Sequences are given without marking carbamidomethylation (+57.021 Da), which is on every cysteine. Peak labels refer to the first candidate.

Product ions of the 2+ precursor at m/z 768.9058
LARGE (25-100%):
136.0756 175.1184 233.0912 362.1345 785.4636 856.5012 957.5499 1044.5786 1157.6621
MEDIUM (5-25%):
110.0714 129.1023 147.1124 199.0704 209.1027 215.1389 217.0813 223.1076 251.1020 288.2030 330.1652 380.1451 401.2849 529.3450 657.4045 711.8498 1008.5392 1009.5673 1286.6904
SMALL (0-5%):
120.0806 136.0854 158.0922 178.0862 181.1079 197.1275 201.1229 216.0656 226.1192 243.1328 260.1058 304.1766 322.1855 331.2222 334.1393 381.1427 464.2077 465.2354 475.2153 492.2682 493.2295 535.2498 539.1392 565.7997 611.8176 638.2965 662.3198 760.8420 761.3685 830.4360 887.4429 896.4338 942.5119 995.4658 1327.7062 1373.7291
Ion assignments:
y1: 175.1184
y2: 288.2030
y3: 401.2849
y4: 529.3450
y5: 657.4045
y6: 785.4636
y7: 856.5012
y8: 957.5499
y9: 1044.5786
y10: 1157.6621
y12: 1373.7291
b2: 251.1020
b3: 380.1451
b4: 493.2295
y1-NH3: 158.0922
b2-H2O: 233.0912
b3-H2O: 362.1345
b4-H2O: 475.2153
a2: 223.1076
a4: 465.2354
int. SE-H2O: 199.0704
int. LS: 201.1229
int. EL-CO: 215.1389
int. SE: 217.0813
int. EL: 243.1328
int. SEL: 330.1652
Y immonium: 136.0756
Peptide call: YSELSTAQQQLIR
Estimated probability: 99%
Elemental formula: C66H109N19O23
Monoisotopic mass: 1535.7944 Da
Explained intensity: 75%
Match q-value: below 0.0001
Organism: Mus musculus
Residues the ladder does not order: none

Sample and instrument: The sample comes from Mus musculus. Conditions of this sample: material: whole brain; genotype: microglia-specific Grb2 knockout (Cx3cr1-Cre Grb2 fl/fl); health: hydrocephalus. For digestion, trypsin was used. Which instrument and fragmentation? Q Exactive Plus and HCD.